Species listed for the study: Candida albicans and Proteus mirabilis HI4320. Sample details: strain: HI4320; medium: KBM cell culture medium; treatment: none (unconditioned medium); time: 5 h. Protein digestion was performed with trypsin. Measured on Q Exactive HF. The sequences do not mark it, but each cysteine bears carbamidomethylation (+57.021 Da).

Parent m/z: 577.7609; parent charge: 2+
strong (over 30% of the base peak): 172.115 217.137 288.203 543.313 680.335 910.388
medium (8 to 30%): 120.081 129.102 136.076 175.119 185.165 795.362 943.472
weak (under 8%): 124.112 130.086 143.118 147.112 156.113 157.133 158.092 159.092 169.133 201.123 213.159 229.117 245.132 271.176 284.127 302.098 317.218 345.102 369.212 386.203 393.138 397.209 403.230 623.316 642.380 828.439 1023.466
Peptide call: MIDDGGYDIR [99%]
PTMs: none | Mass error: -0.1 ppm | Matched intensity: 61% | Species: Proteus mirabilis | Order taken from the database: G6-Y7
Fragment matches: 217.137 a2 | 288.203 y2 | 910.388 y8 | 680.335 y6 | 175.119 y1 | 795.362 y7 | 136.076 immonium Y | 271.176 y2-NH3 | 158.092 y1-NH3 | 245.132 b2 | 201.123 internal ID-CO | 1023.466 y9 | 229.117 internal ID | 393.138 internal DGGY | 345.102 internal DDGG | 386.203 y3-NH3 | 623.316 y5 | 403.230 y3